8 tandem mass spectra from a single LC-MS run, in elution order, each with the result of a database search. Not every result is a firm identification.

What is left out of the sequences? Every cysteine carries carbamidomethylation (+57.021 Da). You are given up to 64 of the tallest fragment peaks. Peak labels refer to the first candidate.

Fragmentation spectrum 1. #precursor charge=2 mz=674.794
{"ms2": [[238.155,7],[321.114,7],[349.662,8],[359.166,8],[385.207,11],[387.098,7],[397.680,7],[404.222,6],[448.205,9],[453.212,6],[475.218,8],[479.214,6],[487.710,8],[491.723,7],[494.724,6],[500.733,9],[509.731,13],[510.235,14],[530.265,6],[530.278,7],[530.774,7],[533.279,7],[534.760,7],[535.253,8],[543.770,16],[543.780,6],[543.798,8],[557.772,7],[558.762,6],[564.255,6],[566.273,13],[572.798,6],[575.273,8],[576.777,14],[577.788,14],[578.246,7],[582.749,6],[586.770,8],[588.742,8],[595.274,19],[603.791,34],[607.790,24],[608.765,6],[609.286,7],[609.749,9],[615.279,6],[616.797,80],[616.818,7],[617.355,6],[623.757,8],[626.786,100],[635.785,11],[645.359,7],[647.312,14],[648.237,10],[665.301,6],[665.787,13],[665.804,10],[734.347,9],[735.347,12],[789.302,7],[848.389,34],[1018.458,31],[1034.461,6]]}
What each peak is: 848.389 = b9; 1018.458 = b11-H3PO4; 647.312 = b7; 510.235 = b11-H3PO4 2+ iso1; 665.787 = precursor-H2O 2+; 509.731 = b11-H3PO4 2+; 566.273 = b12-H3PO4 2+; 734.347 = b8; 359.166 = b8-NH3 2+; 475.218 = b10 2+; 789.302 = y7
Possible identities:
1) RGSATSSSNTS[+79.9663]LT: fairly confident
2) RGSATSSSNT[+79.9663]SLT: doubtful
Share of listed intensity explained: 20%
Order taken from the database: R1-S6, S11-T13

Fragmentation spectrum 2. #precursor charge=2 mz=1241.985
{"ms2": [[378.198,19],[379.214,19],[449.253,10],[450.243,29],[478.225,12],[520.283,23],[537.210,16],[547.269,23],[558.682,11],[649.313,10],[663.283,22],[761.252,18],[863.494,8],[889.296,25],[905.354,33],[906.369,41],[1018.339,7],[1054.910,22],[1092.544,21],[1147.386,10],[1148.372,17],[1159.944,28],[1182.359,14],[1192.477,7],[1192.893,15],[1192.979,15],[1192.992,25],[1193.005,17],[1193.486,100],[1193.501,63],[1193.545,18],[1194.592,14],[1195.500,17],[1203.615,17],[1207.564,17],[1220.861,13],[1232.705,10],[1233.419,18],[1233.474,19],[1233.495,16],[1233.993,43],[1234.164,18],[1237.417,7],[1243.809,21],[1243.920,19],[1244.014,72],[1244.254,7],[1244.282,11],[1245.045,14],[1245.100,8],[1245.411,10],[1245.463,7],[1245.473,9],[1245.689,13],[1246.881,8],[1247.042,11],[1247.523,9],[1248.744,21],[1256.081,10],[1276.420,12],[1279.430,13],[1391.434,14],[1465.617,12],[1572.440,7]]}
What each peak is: 1193.501 = precursor-H3PO4 2+ iso1; 1159.944 = b21-H2O 2+; 889.296 = b7; 1192.992 = precursor-H3PO4 2+; 378.198 = y4; 1233.474 = precursor-NH3 2+; 1207.564 = y12; 1391.434 = b11; 478.225 = b4; 1465.617 = y14; 1276.420 = b10; 1147.386 = b9; 649.313 = y7; 1018.339 = b8
Possible identities:
1) SKFDS[+79.9663]DEEEEDTENVEAASSGK: tentative
2) S[+79.9663]KFDSDEEEEDTENVEAASSGK: doubtful

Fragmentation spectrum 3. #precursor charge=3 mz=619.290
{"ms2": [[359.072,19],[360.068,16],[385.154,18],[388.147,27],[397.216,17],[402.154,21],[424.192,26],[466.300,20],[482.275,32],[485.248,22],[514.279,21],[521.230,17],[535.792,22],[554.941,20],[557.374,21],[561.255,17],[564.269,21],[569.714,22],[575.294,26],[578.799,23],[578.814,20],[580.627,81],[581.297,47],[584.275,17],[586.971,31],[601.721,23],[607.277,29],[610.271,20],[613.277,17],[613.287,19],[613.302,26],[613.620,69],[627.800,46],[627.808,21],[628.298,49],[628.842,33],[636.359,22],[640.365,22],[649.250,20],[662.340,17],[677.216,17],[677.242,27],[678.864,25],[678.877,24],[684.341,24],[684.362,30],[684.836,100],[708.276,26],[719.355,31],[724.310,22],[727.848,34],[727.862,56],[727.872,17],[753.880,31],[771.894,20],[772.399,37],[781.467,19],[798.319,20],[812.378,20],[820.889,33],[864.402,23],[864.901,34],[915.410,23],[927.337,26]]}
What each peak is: 613.620 = precursor-NH3 3+; 628.298 = y11 2+ iso1; 627.800 = y11 2+; 772.399 = y15-H3PO4 2+ iso1; 864.901 = y16 2+ iso1; 727.848 = y13 2+; 820.889 = y15 2+; 719.355 = y13-NH3 2+; 678.864 = y13-H3PO4 2+; 684.341 = y12 2+; 864.402 = y16 2+; 640.365 = y5-H3PO4; 402.154 = b4; 578.814 = y11-H3PO4 2+; 812.378 = y15-NH3 2+; 771.894 = y15-H3PO4 2+; 613.287 = precursor-H2O 3+; 584.275 = y10 2+
Possible identities:
1) QSGESLSSTALGT[+79.9663]PERR: tentative
2) QSGESLSS[+79.9663]TALGTPERR: doubtful
3) QSGESLS[+79.9663]STALGTPERR: doubtful
4) QSGESLSST[+79.9663]ALGTPERR: doubtful

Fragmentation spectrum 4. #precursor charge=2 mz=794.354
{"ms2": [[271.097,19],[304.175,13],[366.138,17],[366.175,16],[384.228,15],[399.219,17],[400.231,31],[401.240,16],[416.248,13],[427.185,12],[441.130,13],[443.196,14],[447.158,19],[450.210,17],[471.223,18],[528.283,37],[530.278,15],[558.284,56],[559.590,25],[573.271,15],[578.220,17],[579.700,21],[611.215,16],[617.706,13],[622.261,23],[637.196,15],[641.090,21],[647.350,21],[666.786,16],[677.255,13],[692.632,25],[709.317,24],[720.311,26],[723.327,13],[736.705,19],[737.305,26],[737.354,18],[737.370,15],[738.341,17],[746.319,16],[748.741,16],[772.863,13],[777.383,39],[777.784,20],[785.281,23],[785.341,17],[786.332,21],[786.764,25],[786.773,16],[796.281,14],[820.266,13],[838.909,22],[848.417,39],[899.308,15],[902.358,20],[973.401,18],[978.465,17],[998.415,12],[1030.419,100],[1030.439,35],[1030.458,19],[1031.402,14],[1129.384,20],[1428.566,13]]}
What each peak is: 1030.419 = y9; 558.284 = b6; 528.283 = y5; 400.231 = y4; 622.261 = y11 2+; 902.358 = y7; 973.401 = y8; 785.341 = precursor-H2O 2+
Possible identities:
1) AVSSNVGAY[+79.9663]MQPGAR: fairly confident
Share of listed intensity explained: 23%
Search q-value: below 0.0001
Order taken from the database: A1-S4, N5-V6, Y9-M10, P12-R15

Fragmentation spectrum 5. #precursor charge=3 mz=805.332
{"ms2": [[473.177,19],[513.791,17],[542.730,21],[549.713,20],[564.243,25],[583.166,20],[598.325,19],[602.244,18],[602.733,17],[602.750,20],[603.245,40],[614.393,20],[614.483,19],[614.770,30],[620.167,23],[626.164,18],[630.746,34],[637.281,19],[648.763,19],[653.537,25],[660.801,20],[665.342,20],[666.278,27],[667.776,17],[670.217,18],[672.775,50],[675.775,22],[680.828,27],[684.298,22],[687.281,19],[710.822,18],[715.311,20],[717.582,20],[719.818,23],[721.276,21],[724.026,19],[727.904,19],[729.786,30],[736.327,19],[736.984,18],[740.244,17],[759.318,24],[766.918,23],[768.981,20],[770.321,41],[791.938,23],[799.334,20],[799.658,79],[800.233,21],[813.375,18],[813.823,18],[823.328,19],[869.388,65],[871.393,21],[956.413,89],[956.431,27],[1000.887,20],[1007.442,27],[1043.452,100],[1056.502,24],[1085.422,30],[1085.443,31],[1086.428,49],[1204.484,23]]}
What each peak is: 1043.452 = y9; 956.413 = y8; 799.658 = precursor-NH3 3+; 869.388 = y7; 770.321 = y6; 1085.443 = b20-H3PO4 2+; 729.786 = b13 2+; 1085.422 = y19 2+; 666.278 = y12 2+; 1056.502 = b10-H3PO4; 721.276 = b13-NH3 2+; 799.334 = precursor-H2O 3+; 602.750 = y10 2+ iso1; 1000.887 = b18-NH3 2+; 637.281 = y5-H2O; 813.823 = b15-H2O 2+; 602.244 = y10 2+
Possible identities:
1) LMGIKS[+79.9663]EDEAGCSSVDEESYK: fairly confident
Share of listed intensity explained: 38%
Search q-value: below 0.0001
Order taken from the database: L1-M2, G3-E9, A10-G11, D16-K21

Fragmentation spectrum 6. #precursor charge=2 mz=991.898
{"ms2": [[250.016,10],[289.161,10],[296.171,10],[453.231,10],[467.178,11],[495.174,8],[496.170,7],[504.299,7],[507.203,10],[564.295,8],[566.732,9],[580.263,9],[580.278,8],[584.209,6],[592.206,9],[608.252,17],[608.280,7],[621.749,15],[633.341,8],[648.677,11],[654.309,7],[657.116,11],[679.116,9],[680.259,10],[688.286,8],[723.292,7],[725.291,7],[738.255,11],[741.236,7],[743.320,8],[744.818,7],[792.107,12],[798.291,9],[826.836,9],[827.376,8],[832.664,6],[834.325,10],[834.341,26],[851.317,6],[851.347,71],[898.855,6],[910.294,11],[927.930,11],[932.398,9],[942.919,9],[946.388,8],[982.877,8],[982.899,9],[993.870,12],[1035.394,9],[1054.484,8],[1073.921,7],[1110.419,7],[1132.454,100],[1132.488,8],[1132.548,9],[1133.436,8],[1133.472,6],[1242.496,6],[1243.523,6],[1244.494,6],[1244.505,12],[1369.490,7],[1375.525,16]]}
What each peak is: 1132.454 = y8; 851.347 = b7; 608.252 = b5; 1375.525 = y10; 621.749 = y9-H2O 2+; 467.178 = a4; 834.325 = b7-NH3; 289.161 = y2; 942.919 = precursor-H3PO4 2+; 982.899 = precursor-H2O 2+; 1035.394 = y7; 566.732 = y8 2+; 580.263 = a5; 495.174 = b4; 744.818 = y11 2+; 723.292 = b6; 1242.496 = y9-H2O
Possible identities:
1) TDDYLDQPCY[+79.9663]ETINR: fairly confident
Share of listed intensity explained: 44%
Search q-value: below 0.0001
Order taken from the database: T1-Y4, C9-I13, N14-R15

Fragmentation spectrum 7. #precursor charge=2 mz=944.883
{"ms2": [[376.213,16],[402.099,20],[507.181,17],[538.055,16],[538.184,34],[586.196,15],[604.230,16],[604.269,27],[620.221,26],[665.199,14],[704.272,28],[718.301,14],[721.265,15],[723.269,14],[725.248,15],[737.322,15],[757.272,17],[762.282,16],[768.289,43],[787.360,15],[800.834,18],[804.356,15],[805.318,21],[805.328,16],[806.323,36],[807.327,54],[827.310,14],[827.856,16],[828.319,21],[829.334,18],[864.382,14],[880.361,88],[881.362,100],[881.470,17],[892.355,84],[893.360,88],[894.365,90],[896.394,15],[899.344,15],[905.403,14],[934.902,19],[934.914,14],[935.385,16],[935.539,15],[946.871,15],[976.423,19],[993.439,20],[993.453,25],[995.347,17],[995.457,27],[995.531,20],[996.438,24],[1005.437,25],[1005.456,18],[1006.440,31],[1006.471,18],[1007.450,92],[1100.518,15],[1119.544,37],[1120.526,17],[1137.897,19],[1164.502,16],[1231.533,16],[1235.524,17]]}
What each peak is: 757.272 = b11 2+; 604.230 = b5-H2O; 376.213 = y4; 827.310 = b13-H2O 2+
Possible identities:
1) S[+79.9663]FLHGNY[+79.9663]EELYSAAK: doubtful
2) S[+79.9663]FLHGNYEELY[+79.9663]SAAK: doubtful

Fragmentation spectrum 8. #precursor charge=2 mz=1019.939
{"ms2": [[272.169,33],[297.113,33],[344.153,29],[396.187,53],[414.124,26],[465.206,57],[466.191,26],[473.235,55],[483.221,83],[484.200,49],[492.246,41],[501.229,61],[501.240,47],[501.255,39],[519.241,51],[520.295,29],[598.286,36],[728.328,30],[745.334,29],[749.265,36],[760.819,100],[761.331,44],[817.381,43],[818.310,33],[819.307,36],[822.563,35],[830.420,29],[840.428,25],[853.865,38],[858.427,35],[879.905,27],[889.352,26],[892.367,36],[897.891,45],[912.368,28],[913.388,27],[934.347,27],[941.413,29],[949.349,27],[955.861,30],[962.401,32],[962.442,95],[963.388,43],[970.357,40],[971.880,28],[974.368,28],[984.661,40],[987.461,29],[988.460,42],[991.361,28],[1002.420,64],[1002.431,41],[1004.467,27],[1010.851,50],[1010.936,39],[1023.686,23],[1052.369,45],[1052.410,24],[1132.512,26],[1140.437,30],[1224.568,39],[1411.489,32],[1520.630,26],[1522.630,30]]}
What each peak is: 760.819 = y12 2+; 501.229 = b6-H2O; 519.241 = b6; 1010.936 = precursor-H2O 2+; 853.865 = y14 2+; 598.286 = b7-H2O; 858.427 = b9; 818.310 = y6; 745.334 = b8; 987.461 = b10; 830.420 = a9; 1520.630 = y12; 889.352 = y7; 1132.512 = b11-H2O; 1052.410 = y8
Possible identities:
1) STGSSVPELEYAAAEY[+79.9663]ER: fairly confident
Share of listed intensity explained: 24%
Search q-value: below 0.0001
Order taken from the database: S1-S4, S5-V6, P7-E8, A13-R18

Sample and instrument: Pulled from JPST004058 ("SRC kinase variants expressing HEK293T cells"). The material is from Homo sapiens. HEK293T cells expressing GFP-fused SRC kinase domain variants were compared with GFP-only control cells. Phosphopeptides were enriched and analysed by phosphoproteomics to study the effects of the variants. Conditions of this sample: strain: HEK293T; material: cell lysate; extract: TiO2 phosphopeptide enrichment. enzyme=trypsin.